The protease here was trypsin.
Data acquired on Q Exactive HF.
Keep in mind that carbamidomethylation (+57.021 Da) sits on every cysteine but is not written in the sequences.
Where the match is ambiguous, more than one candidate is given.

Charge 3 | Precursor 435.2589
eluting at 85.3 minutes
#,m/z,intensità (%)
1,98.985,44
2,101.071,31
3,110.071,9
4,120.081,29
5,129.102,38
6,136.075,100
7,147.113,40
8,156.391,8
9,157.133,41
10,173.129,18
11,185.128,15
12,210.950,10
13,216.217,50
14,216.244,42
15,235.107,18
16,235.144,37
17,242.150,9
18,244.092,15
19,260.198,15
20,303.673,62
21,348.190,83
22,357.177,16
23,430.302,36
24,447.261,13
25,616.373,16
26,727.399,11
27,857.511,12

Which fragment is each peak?
immonium Y (136.08); b3 (348.19); a2 (157.13); y1 (147.11); y1-H2O (129.10); y4 (430.30); immonium Q (101.07); internal LQD (357.18); y6 (616.37); internal QD (244.09); y2 (260.20); b2 (185.13); b4 (447.26); y8 (857.51); y7-NH3 (727.40); internal LQ (242.15)

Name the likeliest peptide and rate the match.
- ALYVLQDAGLIK (99%)

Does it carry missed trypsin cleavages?
It has none.

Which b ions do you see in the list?
b2, b3 and b4.

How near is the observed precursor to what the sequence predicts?
Theoretical m/z 435.2589; mass error +0.1 ppm.

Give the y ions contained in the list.
y1, y2, y4, y6 and y8.